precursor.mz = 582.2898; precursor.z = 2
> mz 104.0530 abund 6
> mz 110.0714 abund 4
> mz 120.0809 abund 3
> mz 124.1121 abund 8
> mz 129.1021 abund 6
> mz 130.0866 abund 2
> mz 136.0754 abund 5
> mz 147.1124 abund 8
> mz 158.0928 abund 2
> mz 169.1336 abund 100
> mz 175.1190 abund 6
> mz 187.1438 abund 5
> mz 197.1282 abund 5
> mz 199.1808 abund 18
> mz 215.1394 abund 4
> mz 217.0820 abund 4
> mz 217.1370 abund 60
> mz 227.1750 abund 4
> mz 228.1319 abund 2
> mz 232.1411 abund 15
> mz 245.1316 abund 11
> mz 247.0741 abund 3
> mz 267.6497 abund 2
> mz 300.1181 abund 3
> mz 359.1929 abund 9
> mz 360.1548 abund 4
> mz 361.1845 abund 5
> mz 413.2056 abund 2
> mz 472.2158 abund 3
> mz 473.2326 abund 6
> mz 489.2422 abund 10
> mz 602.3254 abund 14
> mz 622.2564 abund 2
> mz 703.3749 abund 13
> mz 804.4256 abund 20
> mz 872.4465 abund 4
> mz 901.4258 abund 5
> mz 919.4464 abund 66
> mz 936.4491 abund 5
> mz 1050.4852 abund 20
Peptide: LMDTTLQEGR
Certainty: secure
Formula: C47H82N14O18S
Bond coverage: 9 of 9
Neutral mass: 1162.565 Da
Residues whose order the peaks leave open: none
Fragment ions:
> mz 104.0530 abund 6 Imm-M
> mz 110.0714 abund 4 unknown
> mz 120.0809 abund 3 unknown
> mz 124.1121 abund 8 unknown
> mz 129.1021 abund 6 unknown
> mz 130.0866 abund 2 unknown
> mz 136.0754 abund 5 unknown
> mz 147.1124 abund 8 unknown
> mz 158.0928 abund 2 y1-NH3
> mz 169.1336 abund 100 unknown
> mz 175.1190 abund 6 y1
> mz 187.1438 abund 5 int(TL-CO)
> mz 197.1282 abund 5 int(TL-H2O)
> mz 199.1808 abund 18 unknown
> mz 215.1394 abund 4 int(TL)
> mz 217.0820 abund 4 int(DT)
> mz 217.1370 abund 60 a2
> mz 227.1750 abund 4 unknown
> mz 228.1319 abund 2 unknown
> mz 232.1411 abund 15 y2
> mz 245.1316 abund 11 b2
> mz 247.0741 abund 3 int(MD)
> mz 267.6497 abund 2 unknown
> mz 300.1181 abund 3 unknown
> mz 359.1929 abund 9 unknown
> mz 360.1548 abund 4 b3
> mz 361.1845 abund 5 y3
> mz 413.2056 abund 2 unknown
> mz 472.2158 abund 3 y4-NH3
> mz 473.2326 abund 6 unknown
> mz 489.2422 abund 10 y4
> mz 602.3254 abund 14 y5
> mz 622.2564 abund 2 unknown
> mz 703.3749 abund 13 y6
> mz 804.4256 abund 20 y7
> mz 872.4465 abund 4 unknown
> mz 901.4258 abund 5 y8-H2O
> mz 919.4464 abund 66 y8
> mz 936.4491 abund 5 unknown
> mz 1050.4852 abund 20 y9

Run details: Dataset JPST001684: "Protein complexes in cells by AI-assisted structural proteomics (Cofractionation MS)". Sampled organism(s): Bacillus subtilis subsp. subtilis str. 168. Recorded for this sample: strain: 168. Digest: trypsin. Acquisition was done on Q Exactive.